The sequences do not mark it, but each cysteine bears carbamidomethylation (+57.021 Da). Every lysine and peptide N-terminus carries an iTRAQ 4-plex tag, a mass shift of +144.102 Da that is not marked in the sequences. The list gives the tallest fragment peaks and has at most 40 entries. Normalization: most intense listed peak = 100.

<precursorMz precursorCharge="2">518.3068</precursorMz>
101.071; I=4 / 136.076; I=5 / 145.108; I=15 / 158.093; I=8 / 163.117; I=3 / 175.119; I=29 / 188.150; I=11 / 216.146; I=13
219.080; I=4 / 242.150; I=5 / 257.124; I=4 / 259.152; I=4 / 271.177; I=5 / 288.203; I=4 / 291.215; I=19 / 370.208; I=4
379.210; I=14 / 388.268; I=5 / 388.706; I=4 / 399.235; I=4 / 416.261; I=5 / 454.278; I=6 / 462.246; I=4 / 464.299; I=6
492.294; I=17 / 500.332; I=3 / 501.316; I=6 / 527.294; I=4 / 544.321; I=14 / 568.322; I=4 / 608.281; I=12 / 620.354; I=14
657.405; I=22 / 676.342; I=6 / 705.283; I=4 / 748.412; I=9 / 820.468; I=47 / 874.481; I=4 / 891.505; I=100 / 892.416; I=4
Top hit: AYLQQLR
Confidence in the match: 99%
Mods: only the fixed ones
Chemical formula: C44[13C]3H78N13[15N]O12
Error: -0.4 ppm
Intensity explained: 58%
Bond coverage: 6 of 6
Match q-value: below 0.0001
Protein: Actin-related protein 2/3 complex subunit 3 (Arpc3, Q9JM76)
Taxon: Mus musculus
Measured neutral mass: 1034.599 Da
Peak identities: 101.071 imm. Q; 136.076 imm. Y; 145.108 tag ion; 158.093 y1-17; 175.119 y1; 188.150 a1; 216.146 b1; 242.150 LQ internal; 257.124 QQ internal; 271.177 y2-17; 288.203 y2; 370.208 LQQ internal; 379.210 b2; 399.235 y3-17; 416.261 y3; 464.299 a3; 492.294 b3; 527.294 y4-17; 544.321 y4; 620.354 b4; 657.405 y5; 748.412 b5; 820.468 y6

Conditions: The sample was obtained from Mus musculus. The sample: material: sperm; itraq mix: Cmtm4 knockout and wild type. The peptides come from proteins digested with trypsin. The instrument was Q Exactive.